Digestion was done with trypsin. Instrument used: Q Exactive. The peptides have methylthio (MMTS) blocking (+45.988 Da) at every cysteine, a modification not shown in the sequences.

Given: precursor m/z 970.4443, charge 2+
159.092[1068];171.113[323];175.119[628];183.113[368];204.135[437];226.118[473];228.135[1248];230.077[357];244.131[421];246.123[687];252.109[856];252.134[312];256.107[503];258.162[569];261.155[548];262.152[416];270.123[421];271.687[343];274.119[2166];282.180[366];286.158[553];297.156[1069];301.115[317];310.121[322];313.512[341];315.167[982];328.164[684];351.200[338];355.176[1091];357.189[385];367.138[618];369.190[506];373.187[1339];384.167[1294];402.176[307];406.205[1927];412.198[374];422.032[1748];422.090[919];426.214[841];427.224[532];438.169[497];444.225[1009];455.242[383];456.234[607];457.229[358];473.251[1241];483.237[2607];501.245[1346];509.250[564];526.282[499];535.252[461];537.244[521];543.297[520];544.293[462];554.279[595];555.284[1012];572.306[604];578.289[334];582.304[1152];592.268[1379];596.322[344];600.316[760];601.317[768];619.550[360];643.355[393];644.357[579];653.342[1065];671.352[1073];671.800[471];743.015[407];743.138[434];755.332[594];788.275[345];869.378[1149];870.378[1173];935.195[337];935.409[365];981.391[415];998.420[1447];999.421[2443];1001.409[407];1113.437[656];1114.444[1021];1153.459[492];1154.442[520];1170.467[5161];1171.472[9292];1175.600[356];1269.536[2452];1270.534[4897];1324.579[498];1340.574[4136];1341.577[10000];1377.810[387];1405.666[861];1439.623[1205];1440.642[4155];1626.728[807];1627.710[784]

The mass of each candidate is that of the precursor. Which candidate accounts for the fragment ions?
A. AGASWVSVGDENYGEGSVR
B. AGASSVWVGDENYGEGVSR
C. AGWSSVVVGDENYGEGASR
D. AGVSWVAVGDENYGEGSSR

Option D. Matched b and y fragment ions: 1 for A, 2 for B, 3 for C and 17 for D.

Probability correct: 99%
Assigned peaks:
y1 175.119
y2 262.152
y4 406.205
y5 535.252
y6 592.268
y7 755.332
y8 869.378
y9 998.420
y10 1113.437
y11 1170.467
y12 1269.536
y13 1340.574
b3 228.135
b4 315.167
b5 501.245
b6 600.316
b7 671.352
y9-NH3 981.391
b4-H2O 297.156
b5-H2O 483.237
b6-H2O 582.304
b7-H2O 653.342
a5 473.251
a7 643.355
int. GVS-H2O 226.118
int. GVS 244.131
int. VSW-H2O 355.176
int. VSW 373.187
int. SWVA 444.225
imm. W 159.092
y8 isotope 870.378